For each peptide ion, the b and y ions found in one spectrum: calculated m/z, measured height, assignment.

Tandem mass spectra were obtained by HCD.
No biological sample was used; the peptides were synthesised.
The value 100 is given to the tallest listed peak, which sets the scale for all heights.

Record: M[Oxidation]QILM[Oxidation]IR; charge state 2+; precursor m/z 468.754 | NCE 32
mz[175.119]=16.7 = y1
mz[274.665]=5.0 = y4^2
mz[276.101]=38.1 = b2
mz[288.203]=19.7 = y2
mz[331.207]=1.1 = y5^2
mz[389.185]=22.0 = b3
mz[435.238]=30.6 = y3
mz[502.269]=0.9 = b4
mz[548.323]=100.0 = y4
mz[661.407]=74.9 = y5
mz[789.465]=15.6 = y6

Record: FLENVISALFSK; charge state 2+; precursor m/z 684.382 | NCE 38
mz[147.113]=22.8 = y1
mz[234.145]=64.9 = y2
mz[261.160]=97.8 = b2
mz[381.213]=99.1 = y3
mz[390.202]=17.0 = b3
mz[494.297]=53.0 = y4
mz[504.245]=13.5 = b4
mz[565.334]=42.4 = y5
mz[603.314]=14.4 = b5
mz[652.366]=98.8 = y6
mz[765.451]=100.0 = y7
mz[864.519]=22.1 = y8
mz[874.467]=3.6 = b8
mz[978.562]=28.9 = y9
mz[1107.604]=39.7 = y10
mz[1220.688]=3.2 = y11

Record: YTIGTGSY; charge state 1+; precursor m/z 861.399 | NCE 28
mz[182.081]=21.1 = y1
mz[265.118]=45.9 = b2
mz[269.113]=42.2 = y2
mz[326.135]=30.5 = y3
mz[427.182]=32.7 = y4
mz[435.224]=22.7 = b4
mz[484.204]=81.0 = y5
mz[536.271]=19.0 = b5
mz[593.293]=8.4 = b6
mz[597.288]=100.0 = y6
mz[680.325]=19.4 = b7
mz[698.336]=11.7 = y7

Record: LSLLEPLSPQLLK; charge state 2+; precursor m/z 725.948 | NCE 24
mz[147.113]=8.5 = y1
mz[201.123]=13.1 = b2
mz[260.197]=3.5 = y2
mz[314.207]=22.9 = b3
mz[427.292]=18.9 = b4
mz[448.284]=5.8 = y8^2
mz[512.805]=3.2 = y9^2
mz[556.334]=38.6 = b5
mz[569.348]=1.3 = y10^2
mz[598.392]=8.5 = y5
mz[625.890]=7.0 = y11^2
mz[685.424]=5.2 = y6
mz[895.561]=100.0 = y8
mz[1024.604]=26.6 = y9
mz[1137.688]=9.4 = y10

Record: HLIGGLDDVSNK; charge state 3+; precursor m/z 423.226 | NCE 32
mz[131.081]=1.9 = y2^2
mz[147.113]=48.1 = y1
mz[251.150]=54.8 = b2
mz[261.156]=26.7 = y2
mz[348.188]=68.1 = y3
mz[364.234]=12.7 = b3
mz[395.701]=2.0 = y7^2
mz[421.256]=10.4 = b4
mz[447.256]=32.6 = y4
mz[478.277]=100.0 = b5
mz[562.283]=24.3 = y5
mz[591.361]=17.7 = b6
mz[677.310]=29.0 = y6
mz[706.388]=5.3 = b7
mz[821.415]=8.9 = b8

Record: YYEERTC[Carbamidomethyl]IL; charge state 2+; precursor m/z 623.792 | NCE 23
mz[132.102]=9.4 = y1
mz[245.186]=13.6 = y2
mz[327.134]=31.7 = b2
mz[405.217]=2.7 = y3
mz[456.177]=9.8 = b3
mz[460.729]=1.8 = y7^2
mz[501.703]=35.0 = b7^2
mz[506.264]=2.1 = y4
mz[542.261]=4.6 = y8^2
mz[558.245]=34.5 = b8^2
mz[585.219]=1.8 = b4
mz[662.365]=5.8 = y5
mz[741.320]=8.3 = b5
mz[791.408]=20.3 = y6
mz[842.368]=4.7 = b6
mz[920.451]=100.0 = y7
mz[1002.399]=50.0 = b7
mz[1083.514]=20.4 = y8
mz[1115.483]=20.1 = b8

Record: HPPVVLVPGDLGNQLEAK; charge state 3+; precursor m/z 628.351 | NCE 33
mz[147.113]=12.5 = y1
mz[218.150]=23.1 = y2
mz[235.119]=22.6 = b2
mz[322.200]=5.5 = b6^2
mz[347.193]=11.8 = y3
mz[431.240]=10.9 = b4
mz[436.745]=1.5 = y8^2
mz[460.277]=12.1 = y4
mz[530.309]=55.3 = b5
mz[571.296]=95.4 = y11^2
mz[588.335]=6.7 = y5
mz[643.393]=100.0 = b6
mz[702.378]=9.3 = y6
mz[742.461]=75.8 = b7
mz[759.400]=63.4 = y7
mz[872.484]=24.2 = y8
mz[873.493]=10.4 = y17^2
mz[987.511]=15.4 = y9
mz[1011.562]=12.9 = b10
mz[1044.532]=37.9 = y10
mz[1141.585]=69.0 = y11

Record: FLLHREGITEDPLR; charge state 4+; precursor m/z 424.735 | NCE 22
mz[175.119]=20.4 = y1
mz[193.132]=44.6 = y3^2
mz[250.645]=6.6 = y4^2
mz[261.160]=10.9 = b2
mz[288.203]=25.5 = y2
mz[385.256]=100.0 = y3
mz[398.727]=3.9 = b6^2
mz[399.552]=3.9 = b10^3
mz[427.238]=8.8 = b7^2
mz[437.895]=3.4 = b11^3
mz[483.780]=26.1 = b8^2
mz[500.283]=23.9 = y4
mz[534.303]=46.1 = b9^2
mz[593.315]=3.6 = y10^2
mz[598.825]=58.6 = b10^2
mz[629.325]=6.0 = y5
mz[656.338]=44.0 = b11^2
mz[667.404]=2.5 = b5
mz[796.446]=2.3 = b6

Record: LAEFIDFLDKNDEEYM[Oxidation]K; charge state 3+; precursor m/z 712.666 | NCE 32
mz[147.113]=14.6 = y1
mz[185.128]=100.0 = b2
mz[294.148]=25.0 = y2
mz[314.171]=31.6 = b3
mz[457.212]=17.0 = y3
mz[461.239]=9.2 = b4
mz[536.734]=3.7 = y8^2
mz[574.324]=0.6 = b5
mz[586.254]=9.6 = y4
mz[594.248]=5.6 = y9^2
mz[650.790]=6.9 = y10^2
mz[689.350]=0.8 = b6
mz[715.297]=9.3 = y5
mz[724.324]=17.3 = y11^2
mz[781.838]=19.3 = y12^2
mz[830.324]=5.8 = y6
mz[836.419]=1.3 = b7
mz[838.380]=16.1 = y13^2
mz[911.914]=15.6 = y14^2
mz[976.435]=16.7 = y15^2
mz[1011.954]=12.8 = y16^2
mz[1072.462]=7.6 = y8
mz[1187.489]=11.4 = y9
mz[1300.573]=6.0 = y10
mz[1447.641]=3.3 = y11
mz[1562.668]=4.8 = y12
mz[1675.752]=0.8 = y13

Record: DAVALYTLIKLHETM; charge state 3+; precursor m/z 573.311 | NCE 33
mz[150.058]=45.9 = y1
mz[187.071]=100.0 = b2
mz[251.106]=22.2 = y2
mz[286.140]=43.8 = b3
mz[357.177]=11.8 = b4
mz[517.208]=19.8 = y4
mz[543.305]=21.1 = y9^2
mz[624.836]=37.2 = y10^2
mz[681.378]=34.0 = y11^2
mz[716.897]=41.9 = y12^2
mz[758.387]=30.0 = y6
mz[871.471]=35.3 = y7
mz[984.555]=23.1 = y8
mz[1085.602]=34.1 = y9
mz[1248.666]=16.2 = y10

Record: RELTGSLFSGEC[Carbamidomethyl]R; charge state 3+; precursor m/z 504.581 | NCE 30
mz[175.119]=16.2 = y1
mz[304.626]=4.7 = y5^2
mz[322.672]=3.4 = b6^2
mz[335.150]=18.1 = y2
mz[378.161]=3.6 = y6^2
mz[464.192]=8.0 = y3
mz[500.283]=3.6 = b4
mz[521.214]=53.2 = y4
mz[524.775]=2.8 = b10^2
mz[557.304]=13.9 = b5
mz[608.246]=100.0 = y5
mz[644.336]=60.8 = b6
mz[755.314]=47.7 = y6
mz[757.420]=87.7 = b7
mz[904.489]=4.1 = b8

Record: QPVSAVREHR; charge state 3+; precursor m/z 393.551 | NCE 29
mz[175.119]=33.4 = y1
mz[312.178]=24.1 = y2
mz[348.699]=5.5 = y5^2
mz[384.217]=13.6 = y6^2
mz[427.733]=100.0 = y7^2
mz[434.238]=1.8 = b8^2
mz[441.220]=2.4 = y3
mz[477.267]=75.1 = y8^2
mz[525.794]=6.9 = y9^2